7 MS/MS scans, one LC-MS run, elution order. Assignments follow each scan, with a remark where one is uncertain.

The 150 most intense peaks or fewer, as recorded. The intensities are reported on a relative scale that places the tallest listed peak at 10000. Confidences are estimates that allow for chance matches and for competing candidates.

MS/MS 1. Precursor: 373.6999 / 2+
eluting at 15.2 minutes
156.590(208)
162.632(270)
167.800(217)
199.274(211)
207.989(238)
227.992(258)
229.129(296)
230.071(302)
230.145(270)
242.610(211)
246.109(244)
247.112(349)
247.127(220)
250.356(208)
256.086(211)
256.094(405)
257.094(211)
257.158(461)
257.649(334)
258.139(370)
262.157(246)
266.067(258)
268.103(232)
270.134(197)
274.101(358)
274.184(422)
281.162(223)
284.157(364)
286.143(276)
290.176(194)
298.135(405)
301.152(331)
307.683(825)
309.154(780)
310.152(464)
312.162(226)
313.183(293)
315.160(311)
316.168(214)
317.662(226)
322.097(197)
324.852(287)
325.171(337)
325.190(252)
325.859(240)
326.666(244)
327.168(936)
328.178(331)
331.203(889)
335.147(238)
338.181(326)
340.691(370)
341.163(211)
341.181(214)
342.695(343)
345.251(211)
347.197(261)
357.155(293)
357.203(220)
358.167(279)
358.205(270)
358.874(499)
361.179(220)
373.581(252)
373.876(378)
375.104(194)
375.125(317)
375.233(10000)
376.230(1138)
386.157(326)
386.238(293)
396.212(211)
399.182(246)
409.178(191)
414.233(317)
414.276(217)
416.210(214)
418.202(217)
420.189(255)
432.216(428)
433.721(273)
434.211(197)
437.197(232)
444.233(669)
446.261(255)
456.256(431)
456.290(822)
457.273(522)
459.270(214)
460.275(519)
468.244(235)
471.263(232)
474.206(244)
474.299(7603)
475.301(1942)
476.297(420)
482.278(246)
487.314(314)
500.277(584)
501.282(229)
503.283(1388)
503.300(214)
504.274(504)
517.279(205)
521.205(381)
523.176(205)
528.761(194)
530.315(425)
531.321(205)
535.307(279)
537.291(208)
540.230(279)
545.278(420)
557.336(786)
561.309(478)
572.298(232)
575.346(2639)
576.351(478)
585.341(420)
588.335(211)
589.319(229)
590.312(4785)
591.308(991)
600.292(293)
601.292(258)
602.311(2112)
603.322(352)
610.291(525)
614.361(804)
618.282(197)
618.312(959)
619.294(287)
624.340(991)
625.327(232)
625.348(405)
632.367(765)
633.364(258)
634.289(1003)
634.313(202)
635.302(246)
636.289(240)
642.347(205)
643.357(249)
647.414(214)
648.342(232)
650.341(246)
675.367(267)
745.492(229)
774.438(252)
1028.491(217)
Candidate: [+57.0215]-VSGLGEK
Match probability: 40%
Next best: something else (confidence 60%)
Assigned peaks:
301.15: b3
386.24: a4
414.23: b4
446.26: y4
471.26: b5
503.28: y5
572.30: y6-H2O
590.31: y6
600.29: b6

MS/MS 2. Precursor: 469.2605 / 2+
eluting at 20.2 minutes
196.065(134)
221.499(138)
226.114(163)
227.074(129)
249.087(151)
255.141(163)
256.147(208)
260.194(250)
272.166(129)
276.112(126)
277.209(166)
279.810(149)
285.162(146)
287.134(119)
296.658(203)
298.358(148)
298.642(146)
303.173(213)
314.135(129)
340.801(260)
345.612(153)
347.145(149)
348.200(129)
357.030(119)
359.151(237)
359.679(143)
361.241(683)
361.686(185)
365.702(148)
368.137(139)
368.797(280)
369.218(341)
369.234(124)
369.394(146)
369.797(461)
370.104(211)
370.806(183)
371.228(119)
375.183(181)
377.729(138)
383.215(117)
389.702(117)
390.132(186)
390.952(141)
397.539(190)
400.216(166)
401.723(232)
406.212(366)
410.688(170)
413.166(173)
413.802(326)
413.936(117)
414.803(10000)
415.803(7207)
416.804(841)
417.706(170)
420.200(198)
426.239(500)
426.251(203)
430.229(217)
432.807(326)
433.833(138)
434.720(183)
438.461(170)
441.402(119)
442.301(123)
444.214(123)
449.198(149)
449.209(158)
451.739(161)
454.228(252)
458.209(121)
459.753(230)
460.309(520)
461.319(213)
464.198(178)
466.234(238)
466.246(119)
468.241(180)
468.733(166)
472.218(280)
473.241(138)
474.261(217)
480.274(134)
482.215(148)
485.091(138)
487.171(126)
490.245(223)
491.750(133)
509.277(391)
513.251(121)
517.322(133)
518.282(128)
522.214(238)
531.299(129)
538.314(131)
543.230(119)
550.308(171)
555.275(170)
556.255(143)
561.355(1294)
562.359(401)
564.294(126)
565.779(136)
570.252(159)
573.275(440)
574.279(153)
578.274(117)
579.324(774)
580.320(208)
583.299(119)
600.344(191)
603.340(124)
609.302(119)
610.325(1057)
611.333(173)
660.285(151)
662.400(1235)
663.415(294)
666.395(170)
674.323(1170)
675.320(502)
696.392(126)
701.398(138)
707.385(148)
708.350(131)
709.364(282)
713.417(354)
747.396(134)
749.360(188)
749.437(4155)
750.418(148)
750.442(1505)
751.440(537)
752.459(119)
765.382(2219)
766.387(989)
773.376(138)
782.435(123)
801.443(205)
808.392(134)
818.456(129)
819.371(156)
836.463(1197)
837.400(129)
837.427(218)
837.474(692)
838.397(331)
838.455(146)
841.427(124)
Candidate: TSSTSLTLK
Match probability: 99%
Assigned peaks:
260.19: y2
276.11: b3
359.15: b4-H2O
361.24: y3
464.20: b5
561.36: y5
562.36: y5 iso1
662.40: y6
749.44: y7
750.44: y7 iso1
751.44: y7 iso2
818.46: y8-H2O
836.46: y8

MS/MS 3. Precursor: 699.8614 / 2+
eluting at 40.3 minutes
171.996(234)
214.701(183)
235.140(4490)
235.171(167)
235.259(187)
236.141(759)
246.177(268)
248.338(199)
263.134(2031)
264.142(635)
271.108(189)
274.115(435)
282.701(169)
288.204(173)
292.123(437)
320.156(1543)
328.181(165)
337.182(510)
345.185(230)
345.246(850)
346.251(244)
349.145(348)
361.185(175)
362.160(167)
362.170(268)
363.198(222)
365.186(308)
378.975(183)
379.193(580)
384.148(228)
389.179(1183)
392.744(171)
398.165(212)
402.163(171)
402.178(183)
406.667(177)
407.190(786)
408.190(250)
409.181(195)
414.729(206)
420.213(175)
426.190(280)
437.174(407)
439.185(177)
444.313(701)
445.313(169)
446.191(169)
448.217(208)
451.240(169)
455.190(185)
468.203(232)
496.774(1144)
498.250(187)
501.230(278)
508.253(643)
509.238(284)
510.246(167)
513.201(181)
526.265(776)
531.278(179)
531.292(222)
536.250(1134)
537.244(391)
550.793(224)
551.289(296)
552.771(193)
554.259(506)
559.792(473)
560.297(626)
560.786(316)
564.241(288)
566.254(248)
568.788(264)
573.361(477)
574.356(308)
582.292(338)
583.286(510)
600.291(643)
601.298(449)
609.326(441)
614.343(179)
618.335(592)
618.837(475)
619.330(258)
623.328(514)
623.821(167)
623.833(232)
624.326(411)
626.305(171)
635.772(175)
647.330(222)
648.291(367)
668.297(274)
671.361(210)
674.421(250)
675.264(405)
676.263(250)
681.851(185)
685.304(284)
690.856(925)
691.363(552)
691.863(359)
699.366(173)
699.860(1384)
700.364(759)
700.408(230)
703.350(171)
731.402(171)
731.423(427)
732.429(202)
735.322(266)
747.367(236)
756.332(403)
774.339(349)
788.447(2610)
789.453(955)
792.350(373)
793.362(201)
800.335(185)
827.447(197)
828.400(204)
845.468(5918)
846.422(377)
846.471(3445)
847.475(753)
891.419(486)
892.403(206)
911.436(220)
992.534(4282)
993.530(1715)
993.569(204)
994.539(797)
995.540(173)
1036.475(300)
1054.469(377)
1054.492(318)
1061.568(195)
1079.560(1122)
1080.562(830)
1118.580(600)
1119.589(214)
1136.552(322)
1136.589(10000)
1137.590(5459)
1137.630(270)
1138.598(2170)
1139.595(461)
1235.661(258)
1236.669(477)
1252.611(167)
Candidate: no reliable match

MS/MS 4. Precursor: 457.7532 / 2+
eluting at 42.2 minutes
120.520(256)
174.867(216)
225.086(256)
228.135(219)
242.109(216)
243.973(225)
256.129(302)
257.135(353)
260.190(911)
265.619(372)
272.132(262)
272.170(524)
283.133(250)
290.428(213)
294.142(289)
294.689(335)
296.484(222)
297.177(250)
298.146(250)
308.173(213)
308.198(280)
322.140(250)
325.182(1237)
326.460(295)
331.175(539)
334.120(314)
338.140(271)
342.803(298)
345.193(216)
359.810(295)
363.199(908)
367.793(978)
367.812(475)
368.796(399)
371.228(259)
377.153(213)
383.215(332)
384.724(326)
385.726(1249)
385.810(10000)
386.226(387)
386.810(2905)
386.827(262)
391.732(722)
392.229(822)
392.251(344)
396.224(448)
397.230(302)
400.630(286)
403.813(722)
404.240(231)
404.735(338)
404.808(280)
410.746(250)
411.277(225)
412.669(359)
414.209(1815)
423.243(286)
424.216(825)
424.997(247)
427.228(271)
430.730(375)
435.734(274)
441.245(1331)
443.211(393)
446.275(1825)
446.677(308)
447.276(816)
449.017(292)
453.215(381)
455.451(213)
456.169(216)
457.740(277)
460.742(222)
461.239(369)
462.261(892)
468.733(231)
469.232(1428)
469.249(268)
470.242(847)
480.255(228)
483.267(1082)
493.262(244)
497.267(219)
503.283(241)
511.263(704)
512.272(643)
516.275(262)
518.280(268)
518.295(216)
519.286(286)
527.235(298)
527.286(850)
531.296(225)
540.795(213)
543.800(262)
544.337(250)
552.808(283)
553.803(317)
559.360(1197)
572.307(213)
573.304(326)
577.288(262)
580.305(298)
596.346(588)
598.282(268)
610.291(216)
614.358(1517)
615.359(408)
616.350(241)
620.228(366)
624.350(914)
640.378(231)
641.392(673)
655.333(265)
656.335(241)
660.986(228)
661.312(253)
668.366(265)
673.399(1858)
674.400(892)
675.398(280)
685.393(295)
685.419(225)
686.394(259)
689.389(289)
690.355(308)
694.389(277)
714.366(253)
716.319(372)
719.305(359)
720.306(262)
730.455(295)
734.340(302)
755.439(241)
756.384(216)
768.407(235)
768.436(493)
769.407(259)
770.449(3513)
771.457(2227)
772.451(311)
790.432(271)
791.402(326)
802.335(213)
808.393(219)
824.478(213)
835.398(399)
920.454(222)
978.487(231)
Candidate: [+57.0215]-SPNLWLK
Match probability: 90%
Assigned peaks:
242.11: b2
338.14: b3-H2O
385.73: y6++
386.23: y6++ iso1
441.25: a4
446.28: y3
447.28: y3 iso1
469.25: b4
559.36: y4
673.40: y5
674.40: y5 iso1
675.40: y5 iso2
768.41: b6
770.45: y6
771.46: y6 iso1

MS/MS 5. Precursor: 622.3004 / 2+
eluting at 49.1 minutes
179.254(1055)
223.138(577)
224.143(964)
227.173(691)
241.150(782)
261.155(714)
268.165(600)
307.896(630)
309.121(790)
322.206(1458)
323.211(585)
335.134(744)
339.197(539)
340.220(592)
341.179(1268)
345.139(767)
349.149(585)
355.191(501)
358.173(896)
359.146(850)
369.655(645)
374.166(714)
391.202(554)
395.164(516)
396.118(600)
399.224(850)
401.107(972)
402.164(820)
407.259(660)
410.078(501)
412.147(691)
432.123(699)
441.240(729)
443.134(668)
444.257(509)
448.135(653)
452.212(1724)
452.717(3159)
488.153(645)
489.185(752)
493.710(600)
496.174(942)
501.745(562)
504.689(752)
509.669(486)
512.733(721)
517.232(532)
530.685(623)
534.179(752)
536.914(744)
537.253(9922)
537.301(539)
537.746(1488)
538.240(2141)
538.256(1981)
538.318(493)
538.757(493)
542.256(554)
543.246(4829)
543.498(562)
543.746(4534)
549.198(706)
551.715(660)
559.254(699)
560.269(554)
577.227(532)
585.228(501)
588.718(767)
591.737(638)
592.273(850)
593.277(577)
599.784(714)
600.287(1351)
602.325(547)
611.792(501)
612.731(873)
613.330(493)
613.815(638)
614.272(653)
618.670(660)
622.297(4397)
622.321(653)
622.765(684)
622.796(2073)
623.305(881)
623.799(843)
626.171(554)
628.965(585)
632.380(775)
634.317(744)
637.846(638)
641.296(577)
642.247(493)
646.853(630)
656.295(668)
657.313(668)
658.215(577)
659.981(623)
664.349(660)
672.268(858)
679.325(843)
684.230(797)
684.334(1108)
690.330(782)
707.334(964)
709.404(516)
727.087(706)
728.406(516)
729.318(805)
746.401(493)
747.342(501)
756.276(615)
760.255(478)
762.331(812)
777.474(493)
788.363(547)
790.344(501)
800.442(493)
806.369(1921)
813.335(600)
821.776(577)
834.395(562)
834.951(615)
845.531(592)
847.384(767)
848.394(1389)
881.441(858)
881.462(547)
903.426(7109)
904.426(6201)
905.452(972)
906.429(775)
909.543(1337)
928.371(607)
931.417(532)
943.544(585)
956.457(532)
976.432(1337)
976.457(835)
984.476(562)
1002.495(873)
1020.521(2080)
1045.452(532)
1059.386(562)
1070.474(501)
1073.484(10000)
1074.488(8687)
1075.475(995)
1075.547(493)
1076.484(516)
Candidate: [+57.0215]-LPEYFFENK
Match probability: 85%
Next best: something else (confidence 15%)
Assigned peaks:
261.16: y2
268.17: b2
537.25: y8++
542.26: b4-H2O
560.27: b4
622.30: precursor++
622.80: precursor++ iso1
684.33: y5
707.33: b5
813.34: internal-PEYFFE
847.38: y6
976.43: y7
1073.48: y8
1074.49: y8 iso1

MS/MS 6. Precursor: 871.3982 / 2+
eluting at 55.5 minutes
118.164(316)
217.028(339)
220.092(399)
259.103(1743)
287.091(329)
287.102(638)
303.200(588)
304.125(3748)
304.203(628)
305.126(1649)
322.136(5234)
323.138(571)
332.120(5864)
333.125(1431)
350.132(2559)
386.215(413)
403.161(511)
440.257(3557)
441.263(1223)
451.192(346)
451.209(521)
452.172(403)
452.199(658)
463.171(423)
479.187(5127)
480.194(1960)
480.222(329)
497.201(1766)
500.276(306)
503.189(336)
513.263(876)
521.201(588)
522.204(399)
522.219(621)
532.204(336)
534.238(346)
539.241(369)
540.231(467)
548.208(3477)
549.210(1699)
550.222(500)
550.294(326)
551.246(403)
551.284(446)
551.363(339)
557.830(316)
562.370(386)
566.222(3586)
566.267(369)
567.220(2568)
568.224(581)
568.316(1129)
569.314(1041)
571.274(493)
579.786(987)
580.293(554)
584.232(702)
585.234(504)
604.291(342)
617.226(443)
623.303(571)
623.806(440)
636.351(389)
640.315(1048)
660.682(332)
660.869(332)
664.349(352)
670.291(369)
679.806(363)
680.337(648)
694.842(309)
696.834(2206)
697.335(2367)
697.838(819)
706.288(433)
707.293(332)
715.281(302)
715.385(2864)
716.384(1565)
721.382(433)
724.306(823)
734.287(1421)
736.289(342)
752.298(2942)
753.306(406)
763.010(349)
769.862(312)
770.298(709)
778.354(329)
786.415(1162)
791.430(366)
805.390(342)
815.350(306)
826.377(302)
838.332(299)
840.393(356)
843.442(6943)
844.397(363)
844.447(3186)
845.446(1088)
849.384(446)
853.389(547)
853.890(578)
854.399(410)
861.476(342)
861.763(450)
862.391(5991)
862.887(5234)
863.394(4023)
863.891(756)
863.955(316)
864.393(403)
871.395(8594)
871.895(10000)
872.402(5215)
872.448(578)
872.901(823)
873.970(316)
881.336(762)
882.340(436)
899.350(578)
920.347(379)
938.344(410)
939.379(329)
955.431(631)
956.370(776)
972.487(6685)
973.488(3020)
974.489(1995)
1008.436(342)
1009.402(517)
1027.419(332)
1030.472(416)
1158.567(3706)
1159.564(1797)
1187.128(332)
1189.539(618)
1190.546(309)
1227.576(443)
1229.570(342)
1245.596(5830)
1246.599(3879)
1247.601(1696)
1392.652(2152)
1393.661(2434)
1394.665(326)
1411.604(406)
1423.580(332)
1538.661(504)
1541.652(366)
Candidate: [+57.0215]-EYFSWEGAFQHVGK
Match probability: 40%
Next best: E[+57.0215]YFSWEGAFQHVGK (confidence 25%); something else (confidence 35%)
Positional isomers that this scan does not fully resolve.
Assigned peaks for the first candidate:
303.20: y3
322.14: a2
323.14: a2 iso1
332.12: b2-H2O
333.13: b2-H2O iso1
350.13: b2
403.16: internal-SWE
440.26: y4
441.26: y4 iso1
479.19: b3-H2O
480.19: b3-H2O iso1
497.20: b3
551.28: y5-NH3
566.22: b4-H2O
568.32: y5
571.27: y10-NH3++
579.79: y10++
580.29: y10++ iso1
584.23: b4
585.23: b4 iso1
623.30: y11++
623.81: y11++ iso1
696.83: y12++
697.34: y12++ iso1
697.84: y12++ iso2
715.39: y6
716.38: y6 iso1
752.30: b5-H2O
753.31: b5-H2O iso1
769.86: y13-NH3++
770.30: b5
778.35: y13++
786.42: y7
843.44: y8
844.45: y8 iso1
845.45: y8 iso2
862.39: precursor-H2O++
862.89: precursor-H2O++ iso1
863.39: precursor-H2O++ iso2
863.89: precursor-H2O++ iso3
871.40: precursor++
871.90: precursor++ iso1
872.40: precursor++ iso2
872.90: precursor++ iso3
881.34: b6-H2O
882.34: b6-H2O iso1
899.35: b6
956.37: b7
972.49: y9
973.49: y9 iso1
974.49: y9 iso2
1009.40: b8-H2O
1027.42: b8
1158.57: y10
1159.56: y10 iso1
1227.58: y11-H2O
1245.60: y11
1246.60: y11 iso1
1247.60: y11 iso2
1392.65: y12
1393.66: y12 iso1
1394.67: y12 iso2
1538.66: b12

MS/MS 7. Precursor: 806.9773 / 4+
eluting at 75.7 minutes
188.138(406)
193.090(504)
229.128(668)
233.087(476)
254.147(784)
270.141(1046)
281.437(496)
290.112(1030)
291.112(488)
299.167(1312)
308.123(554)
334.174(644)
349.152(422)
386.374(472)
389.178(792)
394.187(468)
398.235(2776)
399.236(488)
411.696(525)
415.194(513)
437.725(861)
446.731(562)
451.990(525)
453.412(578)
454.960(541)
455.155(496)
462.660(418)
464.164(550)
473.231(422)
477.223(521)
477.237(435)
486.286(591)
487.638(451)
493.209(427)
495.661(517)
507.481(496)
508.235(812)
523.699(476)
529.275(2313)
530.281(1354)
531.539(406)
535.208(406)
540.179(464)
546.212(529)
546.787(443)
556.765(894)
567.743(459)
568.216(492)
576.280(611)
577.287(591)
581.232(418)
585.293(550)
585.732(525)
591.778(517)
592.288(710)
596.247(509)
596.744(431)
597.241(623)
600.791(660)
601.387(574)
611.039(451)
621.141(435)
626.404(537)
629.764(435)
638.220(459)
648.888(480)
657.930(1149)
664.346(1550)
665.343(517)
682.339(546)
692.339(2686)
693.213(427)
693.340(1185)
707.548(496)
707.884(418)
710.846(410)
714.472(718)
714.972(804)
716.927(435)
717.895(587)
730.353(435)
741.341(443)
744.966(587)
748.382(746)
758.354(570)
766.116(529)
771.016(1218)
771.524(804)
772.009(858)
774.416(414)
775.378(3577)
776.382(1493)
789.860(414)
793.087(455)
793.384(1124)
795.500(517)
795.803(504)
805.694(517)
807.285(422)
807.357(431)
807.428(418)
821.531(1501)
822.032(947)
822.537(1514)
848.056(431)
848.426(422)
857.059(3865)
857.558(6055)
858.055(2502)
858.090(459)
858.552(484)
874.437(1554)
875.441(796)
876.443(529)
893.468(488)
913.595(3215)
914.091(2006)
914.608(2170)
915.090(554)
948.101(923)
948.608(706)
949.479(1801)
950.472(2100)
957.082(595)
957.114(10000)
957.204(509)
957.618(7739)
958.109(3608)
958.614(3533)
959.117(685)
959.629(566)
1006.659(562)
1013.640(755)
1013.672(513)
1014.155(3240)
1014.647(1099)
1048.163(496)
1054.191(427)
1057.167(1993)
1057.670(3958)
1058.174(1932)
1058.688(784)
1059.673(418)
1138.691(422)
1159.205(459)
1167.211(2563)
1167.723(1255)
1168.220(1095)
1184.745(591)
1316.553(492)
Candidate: [+57.0215]-LQVMYTVGYSLSLATLLLALLILSLFRR
Match probability: 75%
Next best: something else (confidence 25%)
Assigned peaks:
290.11: internal-GYS-H2O
299.17: b2
308.12: internal-GYS
398.24: b3
399.24: b3 iso1
529.28: b4
530.28: b4 iso1
601.39: y10++
657.93: y11++
664.35: a5
665.34: a5 iso1
692.34: b5
693.34: b5 iso1
714.47: y12++
714.97: y12++ iso1
771.02: y13++
771.52: y13++ iso1
775.38: b6-H2O
776.38: b6-H2O iso1
793.38: b6
821.53: y14++
822.03: y14++ iso1
822.54: y14++ iso2
848.06: y15-H2O++
857.06: y15++
857.56: y15++ iso1
858.06: y15++ iso2
858.55: y15++ iso3
874.44: b7-H2O
875.44: b7-H2O iso1
876.44: b7-H2O iso2
913.60: y16++
914.09: y16++ iso1
948.10: y17-H2O++
948.61: y17-H2O++ iso1
949.48: b8
957.11: y17++
957.62: y17++ iso1
1013.64: y18++
1048.16: y19-H2O++
1057.17: y19++
1057.67: y19++ iso1
1058.17: y19++ iso2
1138.69: y20++
1167.21: y21++
1167.72: y21++ iso1
1168.22: y21++ iso2
1184.75: y10-NH3

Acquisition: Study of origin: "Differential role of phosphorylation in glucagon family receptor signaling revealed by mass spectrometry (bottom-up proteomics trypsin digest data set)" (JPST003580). Material from Homo sapiens was analysed. Conditions of this sample: strain: FreeStyle 293-F; material: cells; treatment: vehicle (DMSO); time: 10 min. Digest: trypsin.